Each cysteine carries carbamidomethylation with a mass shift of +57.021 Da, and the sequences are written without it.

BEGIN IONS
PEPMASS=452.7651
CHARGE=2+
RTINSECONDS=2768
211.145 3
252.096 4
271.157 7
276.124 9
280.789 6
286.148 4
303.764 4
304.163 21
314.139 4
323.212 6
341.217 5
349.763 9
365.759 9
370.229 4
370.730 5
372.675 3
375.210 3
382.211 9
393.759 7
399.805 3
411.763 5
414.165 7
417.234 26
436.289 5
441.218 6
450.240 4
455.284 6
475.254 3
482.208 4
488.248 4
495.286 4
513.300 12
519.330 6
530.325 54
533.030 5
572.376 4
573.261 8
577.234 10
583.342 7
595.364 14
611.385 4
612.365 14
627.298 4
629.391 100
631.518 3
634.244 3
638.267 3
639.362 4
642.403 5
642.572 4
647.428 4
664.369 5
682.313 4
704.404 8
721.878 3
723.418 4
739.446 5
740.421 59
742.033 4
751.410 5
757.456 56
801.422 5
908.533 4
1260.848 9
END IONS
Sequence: FQVELIR 0.75 / something unlisted 0.25
Matched peaks: {"370.229": "y6-H2O 2+", "375.210": "b3", "455.284": "int. VELI", "513.300": "y4-NH3", "530.325": "y4", "611.385": "y5-H2O", "612.365": "y5-NH3", "629.391": "y5", "739.446": "y6-H2O", "740.421": "y6-NH3", "757.456": "y6"}

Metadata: Peptides were produced with trypsin as the protease. Instrument used: timsTOF Pro.